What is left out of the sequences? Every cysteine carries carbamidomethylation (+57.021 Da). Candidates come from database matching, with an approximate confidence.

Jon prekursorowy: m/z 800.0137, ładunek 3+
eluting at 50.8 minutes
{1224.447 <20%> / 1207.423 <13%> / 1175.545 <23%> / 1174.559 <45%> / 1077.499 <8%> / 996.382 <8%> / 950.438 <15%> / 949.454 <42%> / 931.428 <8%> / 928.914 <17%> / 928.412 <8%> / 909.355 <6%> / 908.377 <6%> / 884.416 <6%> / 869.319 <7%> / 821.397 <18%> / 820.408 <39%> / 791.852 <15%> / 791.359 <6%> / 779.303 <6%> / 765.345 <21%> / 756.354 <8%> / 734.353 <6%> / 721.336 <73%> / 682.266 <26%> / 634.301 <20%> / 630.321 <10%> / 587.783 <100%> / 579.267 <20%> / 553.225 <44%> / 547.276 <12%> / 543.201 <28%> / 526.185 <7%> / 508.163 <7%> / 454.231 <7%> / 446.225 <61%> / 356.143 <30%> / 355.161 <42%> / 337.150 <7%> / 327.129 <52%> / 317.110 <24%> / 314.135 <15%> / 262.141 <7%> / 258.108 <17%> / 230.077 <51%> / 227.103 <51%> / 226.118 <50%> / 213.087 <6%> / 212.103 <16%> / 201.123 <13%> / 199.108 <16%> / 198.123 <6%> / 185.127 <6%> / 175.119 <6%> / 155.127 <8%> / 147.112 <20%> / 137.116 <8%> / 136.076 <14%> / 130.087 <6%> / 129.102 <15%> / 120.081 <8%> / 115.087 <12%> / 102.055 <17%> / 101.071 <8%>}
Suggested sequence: DNSPEPNDPEEPQEVSSTPSDK
Est. probability: 0.99
Elemental formula: C97H148N26O45
Monoisotopic mass: 2397.0092 Da
Precursor mass error: +4.2 ppm
Explained intensity: 84%
Cleavages seen: 14 of 21
Protein: Sp110 nuclear body protein (SP110, Q9HB58)
Organism: Homo sapiens
Order not fixed by the main ion series: D1-N2, P4-E5, P6-D8, P9-E11, P19-S20
Matched peaks: 147.112 y1 | 262.141 y2 | 446.225 y4 | 547.276 y5 | 634.301 y6 | 721.336 y7 | 820.408 y8 | 949.454 y9 | 1077.499 y10 | 1174.559 y11 | 587.783 y11++ | 765.345 y14++ | 928.412 y17++ | 230.077 b2 | 317.110 b3 | 543.201 b5 | 869.319 b8 | 1224.447 b11 | 129.102 y1-H2O | 130.087 y1-NH3 | 931.428 y9-H2O | 579.267 y11-NH3++ | 756.354 y14-H2O++ | 526.185 b5-NH3 | 1207.423 b11-NH3 | 198.123 PQ-CO internal | 199.108 TP internal | 212.103 PN internal | 213.087 DP internal | 226.118 PQ internal | 227.103 PE internal | 258.108 QE internal | 314.135 SPE internal | 327.129 PND internal | 337.150 EPQ-H2O internal | 355.161 EPQ internal | 356.143 PEE internal | 454.231 PQEV internal | 553.225 PEPND internal | 682.266 PNDPEE internal | 101.071 immonium Q | 102.055 immonium E | 928.914 y17++ M+1

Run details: Origin (species): Homo sapiens. Conditions of this sample: material: formalin-fixed paraffin-embedded tumor tissue; clinical group: diffuse large B-cell lymphoma; mixed: patient tumor and super-SILAC cell line standard; extract: tryptic peptides, strong anion exchange fractionation. Digestion of the proteins employed trypsin. Fragmentation method: HCD.